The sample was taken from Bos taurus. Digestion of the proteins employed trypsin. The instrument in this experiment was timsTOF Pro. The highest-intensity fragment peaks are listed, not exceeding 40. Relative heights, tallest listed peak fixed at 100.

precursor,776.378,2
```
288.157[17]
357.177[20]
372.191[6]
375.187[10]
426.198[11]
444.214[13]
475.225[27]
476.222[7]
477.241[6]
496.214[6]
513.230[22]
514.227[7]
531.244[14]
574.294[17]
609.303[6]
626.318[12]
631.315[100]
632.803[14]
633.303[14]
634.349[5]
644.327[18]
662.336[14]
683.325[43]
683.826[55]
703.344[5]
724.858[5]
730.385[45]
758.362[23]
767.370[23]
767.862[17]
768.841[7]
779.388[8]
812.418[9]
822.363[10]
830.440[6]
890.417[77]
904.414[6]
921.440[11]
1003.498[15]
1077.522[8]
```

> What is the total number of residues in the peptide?
Its length is 15 residues.

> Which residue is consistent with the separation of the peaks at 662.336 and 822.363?
Spacing 160.027 -> cysteine (C) with carbamidomethylation, residue mass 160.031.

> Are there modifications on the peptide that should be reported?
Yes. On the peptide: carbamidomethylation on C8.

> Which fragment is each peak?
y4+ 475.23 | y5+ +V 574.29 | y6+ +G 631.32 | y7+ +V 730.39 | y8+ +C(+57.02) 890.42 | y9+ +L 1003.50 | y12++ +SSS 632.80 | y13++ +T 683.33 | b3+ +SVT 288.16 | b4+ +S 375.19 | b7+ +SSL 662.34 | b8+ +C(+57.02) 822.36 | b9+ +V 921.44 | b11+ +GV 1077.52 | b4-H2O+ 357.18 | b5-H2O+ 444.21 | b6-H2O+ 531.24 | b7-H2O+ 644.33 | prec-H2O++ 767.37 | prec-NH3++ 767.86 | y12++ isotope 633.30 | y13++ isotope 683.83

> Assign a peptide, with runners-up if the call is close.
SVTSSSLC(+57.02)VGVDANR [secure]

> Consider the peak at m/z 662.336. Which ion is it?
m/z 662.336 = b7+; the first 7 residues (SVTSSSL), charge 1+.